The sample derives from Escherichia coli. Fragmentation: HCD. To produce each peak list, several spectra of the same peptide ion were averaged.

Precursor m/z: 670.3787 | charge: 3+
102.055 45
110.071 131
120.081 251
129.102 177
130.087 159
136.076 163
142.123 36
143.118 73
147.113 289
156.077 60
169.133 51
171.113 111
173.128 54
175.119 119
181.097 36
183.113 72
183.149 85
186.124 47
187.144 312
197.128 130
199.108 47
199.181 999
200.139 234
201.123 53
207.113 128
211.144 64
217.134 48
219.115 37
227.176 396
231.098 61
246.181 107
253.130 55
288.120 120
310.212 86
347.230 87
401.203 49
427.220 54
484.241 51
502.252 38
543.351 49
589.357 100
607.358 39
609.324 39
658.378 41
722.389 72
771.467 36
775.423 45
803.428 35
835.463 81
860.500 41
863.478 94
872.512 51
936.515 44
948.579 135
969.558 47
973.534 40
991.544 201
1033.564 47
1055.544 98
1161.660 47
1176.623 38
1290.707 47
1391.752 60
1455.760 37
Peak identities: {"y1 +K": 147.113, "y2 +V": 246.181, "y3 +T": 347.230, "y5 +M[+15.9949]L": 607.358, "y6 +D": 722.389, "y7 +L": 835.463, "y8 +T": 936.515, "y9 +P": 1033.564, "y13": 1455.760, "b2 +LI": 227.176, "b8": 863.478, "y1-H2O": 129.102, "y1-NH3": 130.087, "y5-CH4SO": 543.351, "y6-CH4SO": 658.378, "y7-CH4SO": 771.467, "y8-CH4SO": 872.512, "y9-CH4SO": 969.558, "y12-CH4SO": 1290.707, "y13-CH4SO": 1391.752, "a2": 199.181, "internal PTLD": 427.220}
ID: LIITITEGIPTLDM[+15.9949]LTVK and a sodium ion in place of a proton (+21.982 Da), position not fixed by the fragments
Match confidence: confident, 99%
Not ruled out: none close
From protein: Succinate--CoA ligase [ADP-forming] subunit alpha (sucD, P0AGE9); Location: 92-109; Organism: Escherichia coli